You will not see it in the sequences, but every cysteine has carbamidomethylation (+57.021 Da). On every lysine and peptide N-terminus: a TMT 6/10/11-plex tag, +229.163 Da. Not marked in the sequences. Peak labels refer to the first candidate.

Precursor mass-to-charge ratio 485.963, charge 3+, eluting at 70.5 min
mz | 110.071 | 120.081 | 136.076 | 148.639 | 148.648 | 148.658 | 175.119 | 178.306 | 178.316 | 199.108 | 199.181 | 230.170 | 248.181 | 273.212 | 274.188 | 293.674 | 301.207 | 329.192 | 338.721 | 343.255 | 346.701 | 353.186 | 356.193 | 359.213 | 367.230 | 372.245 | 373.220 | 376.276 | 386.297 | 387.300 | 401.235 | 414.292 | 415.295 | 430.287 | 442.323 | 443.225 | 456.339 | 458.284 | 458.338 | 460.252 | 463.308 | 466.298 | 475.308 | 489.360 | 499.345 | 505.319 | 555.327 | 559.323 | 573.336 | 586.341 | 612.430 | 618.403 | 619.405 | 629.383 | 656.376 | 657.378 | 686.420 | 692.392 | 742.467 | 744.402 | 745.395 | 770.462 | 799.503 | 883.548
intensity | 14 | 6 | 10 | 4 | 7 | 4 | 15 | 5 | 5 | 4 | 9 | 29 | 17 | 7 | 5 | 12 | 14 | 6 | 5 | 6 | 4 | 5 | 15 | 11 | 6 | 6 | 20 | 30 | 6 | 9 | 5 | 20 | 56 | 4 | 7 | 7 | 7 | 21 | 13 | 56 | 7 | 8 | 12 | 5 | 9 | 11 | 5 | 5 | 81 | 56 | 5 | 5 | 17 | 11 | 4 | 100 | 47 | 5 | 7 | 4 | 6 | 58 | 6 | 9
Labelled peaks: y1 = 175.119; int PT = 199.108; cleaved tag = 230.170; y3-NH3 = 356.193; b1 = 359.213; y3 = 373.220; a2 = 430.287; y4-NH3 = 443.225; b2 = 458.284; y4 = 460.252; y5-H2O = 555.327; y5 = 573.336; b3 = 586.341; a4 = 629.383; b4 = 657.378; y6 = 686.420; a5 = 742.467; b5 = 770.462; y7 = 799.503; b6 = 883.548
Candidate peptides:
1. EVQALILSPTR: near certain
Chemical formula: C62[13C]4H115N16[15N]O19
Backbone bonds with an ion: 9 of 10
Precursor neutral mass: 1454.867 Da

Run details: The sample analysed here came from Arabidopsis thaliana. Conditions of this sample: strain: Col-4; material: seedlings; genotype: wild type; medium: half-strength Murashige and Skoog, 1% sucrose, agar; fraction: 5. The protease used was trypsin. Data were collected with HCD fragmentation on Orbitrap Fusion Lumos.